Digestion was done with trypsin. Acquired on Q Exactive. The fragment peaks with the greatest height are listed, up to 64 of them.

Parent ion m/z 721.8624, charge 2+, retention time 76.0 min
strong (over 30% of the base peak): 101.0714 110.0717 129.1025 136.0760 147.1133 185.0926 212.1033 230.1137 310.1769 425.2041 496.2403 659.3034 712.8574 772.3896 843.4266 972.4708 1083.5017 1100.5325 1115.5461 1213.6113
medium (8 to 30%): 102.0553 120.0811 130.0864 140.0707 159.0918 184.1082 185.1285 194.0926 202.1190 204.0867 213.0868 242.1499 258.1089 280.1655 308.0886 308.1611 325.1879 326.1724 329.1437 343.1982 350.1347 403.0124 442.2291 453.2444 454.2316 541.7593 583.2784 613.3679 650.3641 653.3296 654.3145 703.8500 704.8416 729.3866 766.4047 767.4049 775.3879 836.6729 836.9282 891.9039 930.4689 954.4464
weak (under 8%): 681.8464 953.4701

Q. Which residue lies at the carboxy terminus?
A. It is lysine (K).

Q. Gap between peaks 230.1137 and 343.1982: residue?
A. The match is leucine or isoleucine (L/I): gap 113.0845, residue mass 113.0841.

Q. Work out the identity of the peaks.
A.
* 147.1133 = y(1) +K
* 310.1769 = y(2) +Y
* 425.2041 = y(3) +D
* 496.2403 = y(4) +A
* 659.3034 = y(5) +Y
* 772.3896 = y(6) +L
* 843.4266 = y(7) +A
* 972.4708 = y(8) +E
* 1100.5325 = y(9) +Q
* 1213.6113 = y(10) +L
* 230.1137 = b(2) +QT
* 343.1982 = b(3) +L
* 129.1025 = y(1)-H2O
* 130.0864 = y(1)-NH3
* 1083.5017 = y(9)-NH3
* 541.7593 = y(9)-H2O(2+)
* 212.1033 = b(2)-H2O
* 213.0868 = b(2)-NH3
* 325.1879 = b(3)-H2O
* 326.1724 = b(3)-NH3
* 453.2444 = b(4)-H2O
* 454.2316 = b(4)-NH3
* 583.2784 = b(5)-NH3
* 653.3296 = b(6)-H2O
* 654.3145 = b(6)-NH3
* 766.4047 = b(7)-H2O
* 1115.5461 = b(10)-H2O
* 101.0714 = a(1)
* 202.1190 = a(2)
* 712.8574 = parent-H2O(2+)
* 185.1285 = int(AL)
* 242.1499 = int(LQ)
* 258.1089 = int(QE)
* 329.1437 = int(QEA)
* 350.1347 = int(YAD)
* 442.2291 = int(LQEA)
* 102.0553 = immonium E
* 136.0760 = immonium Y

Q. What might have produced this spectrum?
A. QTLQEALYADYK
Assignment confidence: very high
Close rivals: n/a